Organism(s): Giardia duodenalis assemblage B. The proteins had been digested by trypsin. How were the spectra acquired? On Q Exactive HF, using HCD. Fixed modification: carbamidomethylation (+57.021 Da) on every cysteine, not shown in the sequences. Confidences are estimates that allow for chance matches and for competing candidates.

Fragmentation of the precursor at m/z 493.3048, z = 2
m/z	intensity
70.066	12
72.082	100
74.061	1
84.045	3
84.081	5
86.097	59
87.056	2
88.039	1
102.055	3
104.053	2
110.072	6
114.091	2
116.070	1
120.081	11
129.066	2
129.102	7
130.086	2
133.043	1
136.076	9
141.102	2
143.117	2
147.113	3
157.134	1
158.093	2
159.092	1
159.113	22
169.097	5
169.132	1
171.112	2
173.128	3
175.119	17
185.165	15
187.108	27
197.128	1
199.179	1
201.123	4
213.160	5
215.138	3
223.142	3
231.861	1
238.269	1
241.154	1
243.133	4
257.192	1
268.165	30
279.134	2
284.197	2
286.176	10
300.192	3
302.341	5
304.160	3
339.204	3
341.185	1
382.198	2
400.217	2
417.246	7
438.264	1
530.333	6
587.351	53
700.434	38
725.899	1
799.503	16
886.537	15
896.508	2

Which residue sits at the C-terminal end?
Arginine, i.e. R.

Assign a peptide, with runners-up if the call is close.
#1 VSVLGLLER	99%

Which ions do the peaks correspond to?
imm(V) at 72.082 | imm(E-H2O) at 84.045 | imm(L/I) at 86.097 | imm(E) at 102.055 | int LG-CO at 143.117 | y1-NH3 at 158.093 | a2 at 159.113 | b2-H2O at 169.097 | int LG at 171.112 | y1 at 175.119 | int VL-CO at 185.165 | b2 at 187.108 | int VL at 213.160 | int LE-CO at 215.138 | int LE at 243.133 | b3-H2O at 268.165 | int LGL at 284.197 | b3 at 286.176 | int SVL at 300.192 | y2 at 304.160 | y3-NH3 at 400.217 | y3 at 417.246 | y4 at 530.333 | y5 at 587.351 | y6 at 700.434 | y7 at 799.503 | y8 at 886.537

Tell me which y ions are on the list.
y1, y2, y3, y4, y5, y6, y7 and y8.